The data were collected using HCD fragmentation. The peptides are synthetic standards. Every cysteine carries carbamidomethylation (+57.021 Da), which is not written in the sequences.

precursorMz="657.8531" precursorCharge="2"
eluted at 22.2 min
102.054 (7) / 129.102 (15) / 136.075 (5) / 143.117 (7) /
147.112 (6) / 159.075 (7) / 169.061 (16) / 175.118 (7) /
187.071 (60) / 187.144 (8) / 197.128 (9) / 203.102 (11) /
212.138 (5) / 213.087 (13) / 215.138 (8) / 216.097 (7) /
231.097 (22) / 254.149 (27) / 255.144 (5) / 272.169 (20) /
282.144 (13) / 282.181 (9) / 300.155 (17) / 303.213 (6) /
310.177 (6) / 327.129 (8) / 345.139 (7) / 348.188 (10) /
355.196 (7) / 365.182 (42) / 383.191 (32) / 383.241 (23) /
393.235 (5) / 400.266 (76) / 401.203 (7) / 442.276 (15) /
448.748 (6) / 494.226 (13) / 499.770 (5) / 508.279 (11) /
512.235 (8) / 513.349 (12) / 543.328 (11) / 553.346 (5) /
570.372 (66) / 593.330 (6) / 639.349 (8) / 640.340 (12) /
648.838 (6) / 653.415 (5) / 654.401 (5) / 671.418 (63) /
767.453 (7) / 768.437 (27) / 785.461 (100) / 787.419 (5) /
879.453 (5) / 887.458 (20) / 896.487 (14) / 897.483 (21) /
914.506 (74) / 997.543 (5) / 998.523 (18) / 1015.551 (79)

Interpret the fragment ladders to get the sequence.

Precursor m/z 657.8531 at 2+ works out to 1313.692 Da neutral mass.

The y ladder begins at 19.018 (water plus a proton) and is read from the C-terminus:
y1 147.112: +128.094 = K
y2 303.213: +156.101 = R
y3 400.266: +97.053 = P
y4 513.349: +113.083 = L/I
y5 570.372: +57.023 = G
y6 671.418: +101.046 = T
y7 785.461: +114.043 = N
y8 914.506: +129.045 = E
y9 1015.551: +101.045 = T
From the final y ion to the whole peptide (MH+): 299.15 = perhaps L/I + W (order unknown)

Here is the b series, read from the N-terminus and starting from a proton (1.007):
b(n) 187.071: +186.064 = perhaps W, or A + D, or E + G (order unknown)
b(n) 300.155: +113.084 = L/I
b(n) 401.203: +101.048 = T

The steps fix [186.064]LTENTGLPRK, where a mass stands for residues that they leave open. L = Leu or Ile.

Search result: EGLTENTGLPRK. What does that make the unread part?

186.064: EG, 186.064 by calculation
Its calculated mass is 1313.694 Da, and the precursor gives 1313.692.

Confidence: 0.99
Assignments: 102.054: a1, 129.102: y1-H2O, 147.112: y1, 159.075: a2, 169.061: b2-H2O, 187.071: b2, 187.144: LT-CO internal, 197.128: LT-H2O internal, 203.102: TE-CO internal, 213.087: TE-H2O internal, 215.138: LT internal, 216.097: NT internal, 231.097: TE internal, 282.144: b3-H2O, 300.155: b3, 303.213: y2, 327.129: TEN-H2O internal, 345.139: TEN internal, 383.191: b4-H2O, 383.241: y3-NH3, 393.235: y7^2, 400.266: y3, 401.203: b4, 448.748: y8-H2O^2, 499.770: y9-NH3^2, 508.279: y9^2, 512.235: b5-H2O, 513.349: y4, 553.346: y5-NH3, 570.372: y5, 593.330: y11^2, 653.415: y6-H2O, 671.418: y6, 767.453: y7-H2O, 768.437: y7-NH3, 785.461: y7, 896.487: y8-H2O, 897.483: y8-NH3, 914.506: y8, 997.543: y9-H2O, 998.523: y9-NH3, 1015.551: y9